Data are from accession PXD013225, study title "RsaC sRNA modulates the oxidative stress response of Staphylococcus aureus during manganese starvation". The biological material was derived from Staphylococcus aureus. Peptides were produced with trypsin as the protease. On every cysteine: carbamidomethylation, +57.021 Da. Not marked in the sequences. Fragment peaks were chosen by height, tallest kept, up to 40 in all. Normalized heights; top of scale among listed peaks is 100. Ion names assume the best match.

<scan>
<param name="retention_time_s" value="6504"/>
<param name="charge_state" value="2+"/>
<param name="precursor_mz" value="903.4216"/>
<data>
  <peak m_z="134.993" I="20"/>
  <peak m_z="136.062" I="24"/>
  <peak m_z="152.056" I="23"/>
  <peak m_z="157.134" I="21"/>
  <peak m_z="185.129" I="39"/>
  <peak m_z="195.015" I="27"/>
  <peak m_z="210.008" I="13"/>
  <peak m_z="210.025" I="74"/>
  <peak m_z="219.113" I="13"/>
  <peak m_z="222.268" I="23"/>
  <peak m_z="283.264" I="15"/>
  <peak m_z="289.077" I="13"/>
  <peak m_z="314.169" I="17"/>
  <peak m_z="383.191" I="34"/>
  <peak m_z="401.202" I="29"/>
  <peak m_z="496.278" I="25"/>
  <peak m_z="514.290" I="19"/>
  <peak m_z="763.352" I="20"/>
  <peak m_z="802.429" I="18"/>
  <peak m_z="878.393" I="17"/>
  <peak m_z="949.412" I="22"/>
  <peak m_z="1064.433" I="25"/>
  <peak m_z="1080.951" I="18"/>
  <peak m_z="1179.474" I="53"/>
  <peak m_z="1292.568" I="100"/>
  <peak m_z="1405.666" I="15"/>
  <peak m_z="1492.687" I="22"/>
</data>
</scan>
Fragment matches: 763.352 y6+, 878.393 y7+, 949.412 y8+, 1064.433 y9+, 1179.474 y10+, 1292.568 y11+, 1405.666 y12+, 1492.687 y13+, 185.129 b2+, 314.169 b3+, 401.202 b4+, 514.290 b5+, 383.191 b4-H2O+, 496.278 b5-H2O+, 157.134 a2+
Sequences that fit:
* ALESIIDN[Deamidated]ADETTQER, 99%
Modified residues: deamidation on N8; Elemental formula: C73H120N20O33; Mass error: -2.2 ppm; Matched intensity: 62%; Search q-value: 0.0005; Stretches of unproven order: A1-L2, E11-R16